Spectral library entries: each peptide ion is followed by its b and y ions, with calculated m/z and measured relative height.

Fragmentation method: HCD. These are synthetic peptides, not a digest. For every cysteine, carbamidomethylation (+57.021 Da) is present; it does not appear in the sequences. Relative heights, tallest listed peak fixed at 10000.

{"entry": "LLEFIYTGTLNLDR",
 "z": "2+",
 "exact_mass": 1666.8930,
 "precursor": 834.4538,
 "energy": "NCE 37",
 "Mz": [175.119, 227.175, 290.146, 356.218, 403.230, 503.286, 517.273, 583.314, 616.370, 630.357, 731.405, 788.426, 889.474, 1052.537, 1165.621, 1312.690, 1441.732, 1554.816],
 "h": [5005, 8252, 579, 4854, 492, 1515, 933, 76, 89, 746, 734, 3857, 5054, 10000, 3389, 2156, 1265, 94],
 "label": ["y1", "b2", "y2", "b3", "y3", "b4", "y4", "y10++", "b5", "y5", "y6", "y7", "y8", "y9", "y10", "y11", "y12", "y13"]}

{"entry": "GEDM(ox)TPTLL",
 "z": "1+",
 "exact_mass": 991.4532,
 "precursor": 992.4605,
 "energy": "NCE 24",
 "Mz": [245.186, 302.098, 346.234, 443.286, 449.134, 544.334, 550.181, 647.234, 691.370, 748.282, 806.396, 861.366],
 "h": [165, 60, 49, 10000, 241, 1326, 2825, 229, 260, 1006, 353, 7651],
 "label": ["y2", "b3", "y3", "y4", "b4", "y5", "b5", "b6", "y6", "b7", "y7", "b8"]}

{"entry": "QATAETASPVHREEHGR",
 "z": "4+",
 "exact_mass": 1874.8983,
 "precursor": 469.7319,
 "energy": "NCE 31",
 "Mz": [175.119, 200.103, 232.140, 301.151, 369.199, 372.188, 372.860, 392.196, 401.871, 425.550, 459.232, 460.229, 460.726, 498.242, 501.230, 502.247, 510.260, 558.786, 602.302, 637.821, 673.315, 688.345, 689.839, 752.866, 788.385],
 "h": [431, 341, 145, 152, 416, 183, 3186, 494, 1586, 197, 928, 204, 2654, 202, 408, 506, 1228, 10000, 5684, 2493, 183, 2480, 266, 1107, 519],
 "label": ["y1", "b2", "y2", "b3", "y3", "b4", "y9+++", "y6++", "y10+++", "y11+++", "y12+++", "b13+++", "y7++", "y4", "b5", "y13+++", "y8++", "y9++", "y10++", "y11++", "b7", "y12++", "b13++", "y13++", "y14++"]}

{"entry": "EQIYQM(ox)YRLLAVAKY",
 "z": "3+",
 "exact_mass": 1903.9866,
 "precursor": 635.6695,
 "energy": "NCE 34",
 "Mz": [182.081, 258.108, 310.176, 371.193, 381.213, 467.298, 480.282, 548.829, 551.319, 621.303, 622.347, 686.376, 767.908, 824.450, 1096.651, 1243.687],
 "h": [3652, 8516, 10000, 958, 4409, 749, 1175, 834, 1798, 398, 1628, 2832, 3679, 977, 260, 443],
 "label": ["y1", "b2", "y2", "b3", "y3", "y8++", "y4", "y9++", "y5", "b9++", "y10++", "y11++", "y12++", "y13++", "y9", "y10"]}

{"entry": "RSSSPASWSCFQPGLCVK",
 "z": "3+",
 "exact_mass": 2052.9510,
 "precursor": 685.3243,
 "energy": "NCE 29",
 "Mz": [147.113, 246.181, 337.189, 406.212, 418.204, 430.206, 473.723, 519.296, 554.768, 576.317, 586.294, 673.370, 801.429, 859.406, 946.438, 948.497, 1106.468, 1108.528, 1195.560, 1253.537, 1381.595],
 "h": [723, 282, 1716, 1364, 626, 430, 431, 235, 323, 705, 1879, 10000, 771, 1655, 1178, 1365, 1555, 1071, 1213, 598, 952],
 "label": ["y1", "y2", "y6++", "y3", "b4", "b8++", "b9++", "y4", "y9++", "y5", "b6", "y6", "y7", "b8", "b9", "y8", "b10", "y9", "y10", "b11", "b12"]}

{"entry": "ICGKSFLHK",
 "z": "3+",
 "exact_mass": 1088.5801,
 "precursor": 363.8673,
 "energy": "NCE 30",
 "Mz": [147.113, 284.172, 408.740, 488.755, 544.324, 631.356, 693.339],
 "h": [10000, 5044, 2380, 9868, 1759, 6392, 3630],
 "label": ["y1", "y2", "y7++", "y8++", "y4", "y5", "b6"]}

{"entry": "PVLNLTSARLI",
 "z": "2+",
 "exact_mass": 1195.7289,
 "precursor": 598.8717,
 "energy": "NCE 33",
 "Mz": [132.102, 197.128, 245.186, 310.213, 387.248, 401.287, 424.255, 472.324, 476.782, 500.811, 533.324, 537.340, 559.356, 638.387, 660.404, 725.419, 773.488, 796.456, 887.531, 952.557, 1000.615, 1099.683],
 "h": [81, 10000, 153, 2454, 22, 302, 2140, 554, 639, 69, 343, 723, 2067, 87, 5444, 20, 2441, 19, 4946, 48, 7046, 1080],
 "label": ["y1", "b2", "y2", "b3", "y7++", "y3", "b4", "y4", "b9++", "y9++", "b10++", "b5", "y5", "b6", "y6", "b7", "y7", "b8", "y8", "b9", "y9", "y10"]}

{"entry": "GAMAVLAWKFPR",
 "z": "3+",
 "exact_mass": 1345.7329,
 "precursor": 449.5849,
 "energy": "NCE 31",
 "Mz": [129.066, 175.119, 260.106, 272.172, 274.171, 331.143, 367.211, 402.729, 419.240, 459.271, 508.806, 544.324, 547.335, 609.844, 733.414, 804.452, 917.536, 1016.604, 1087.641],
 "h": [2852, 1296, 1093, 1938, 213, 298, 1396, 3147, 4509, 5552, 4546, 10000, 5435, 3965, 7354, 9087, 5894, 1192, 650],
 "label": ["b2", "y1", "b3", "y2", "y4++", "b4", "y5++", "y6++", "y3", "y7++", "y8++", "y9++", "y4", "y10++", "y5", "y6", "y7", "y8", "y9"]}

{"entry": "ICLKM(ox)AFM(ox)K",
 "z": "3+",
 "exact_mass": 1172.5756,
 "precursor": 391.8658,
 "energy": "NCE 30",
 "Mz": [147.113, 274.122, 294.148, 367.190, 387.206, 394.196, 441.217, 450.738, 512.254, 530.753, 659.289, 787.384],
 "h": [4592, 5688, 3127, 545, 564, 2839, 1990, 4082, 2507, 10000, 1907, 2617],
 "label": ["y1", "b2", "y2", "b6++", "b3", "y6++", "y3", "y7++", "y4", "y8++", "y5", "y6"]}

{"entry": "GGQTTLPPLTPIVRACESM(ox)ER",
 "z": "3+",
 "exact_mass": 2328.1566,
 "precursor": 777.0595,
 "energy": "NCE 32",
 "Mz": [115.050, 175.119, 243.109, 304.162, 344.156, 445.204, 538.229, 558.288, 682.326, 732.850, 789.392, 837.919, 886.445, 898.339, 942.987, 993.511, 1013.508, 1044.035],
 "h": [196, 377, 563, 60, 437, 350, 191, 408, 224, 124, 103, 768, 10000, 27, 1077, 505, 44, 323],
 "label": ["b2", "y1", "b3", "y2", "b4", "b5", "y4", "b6", "y11++", "y12++", "y13++", "y14++", "y15++", "y7", "y16++", "y17++", "b19++", "y18++"]}

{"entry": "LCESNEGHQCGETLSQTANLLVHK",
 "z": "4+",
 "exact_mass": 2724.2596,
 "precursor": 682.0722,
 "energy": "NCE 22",
 "Mz": [147.113, 274.122, 403.165, 512.301, 555.817, 665.002, 708.016, 723.451, 746.031, 751.785, 775.041, 794.488, 808.327, 818.056, 835.930, 860.392, 871.399, 895.536],
 "h": [153, 2147, 421, 101, 134, 710, 166, 372, 397, 414, 2135, 195, 182, 10000, 135, 390, 2749, 312],
 "label": ["y1", "b2", "b3", "y9++", "y10++", "y18+++", "y19+++", "y6", "y20+++", "b13++", "y21+++", "y7", "b14++", "y22+++", "y15++", "b23+++", "y23+++", "y8"]}

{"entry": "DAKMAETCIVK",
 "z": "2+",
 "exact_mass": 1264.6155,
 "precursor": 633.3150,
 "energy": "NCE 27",
 "Mz": [147.113, 187.071, 246.181, 315.166, 359.265, 446.207, 454.186, 476.236, 510.728, 517.244, 519.296, 540.283, 560.262, 575.802, 620.344, 646.286, 747.334, 749.386, 820.423, 907.365, 951.464, 1020.449, 1079.559, 1119.517],
 "h": [1611, 352, 1458, 1947, 299, 3589, 241, 99, 146, 1163, 556, 7314, 101, 6177, 1707, 688, 258, 2415, 8115, 648, 10000, 970, 490, 684],
 "label": ["y1", "b2", "y2", "b3", "y3", "b4", "b8++", "y8++", "b9++", "b5", "y4", "y9++", "b10++", "y10++", "y5", "b6", "b7", "y6", "y7", "b8", "y8", "b9", "y9", "b10"]}

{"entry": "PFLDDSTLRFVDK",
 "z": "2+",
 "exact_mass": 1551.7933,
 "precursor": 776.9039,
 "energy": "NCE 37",
 "Mz": [147.113, 245.128, 262.140, 358.213, 361.208, 473.239, 483.274, 508.277, 523.269, 540.788, 588.266, 596.803, 598.301, 646.338, 654.843, 664.378, 728.378, 777.462, 878.509, 889.430, 965.541, 1045.531, 1080.568, 1192.600, 1195.595, 1291.668, 1308.679, 1406.695, 1455.748],
 "h": [1249, 10000, 1910, 1093, 355, 1304, 197, 841, 809, 328, 731, 183, 202, 128, 770, 688, 763, 3113, 712, 120, 4675, 553, 3345, 357, 4880, 849, 4739, 310, 1882],
 "label": ["y1", "b2", "y2", "b3", "y3", "b4", "y8++", "y4", "b9++", "y9++", "b5", "b10++", "y10++", "b11++", "y11++", "y5", "y12++", "y6", "y7", "b8", "y8", "b9", "y9", "b10", "y10", "b11", "y11", "b12", "y12"]}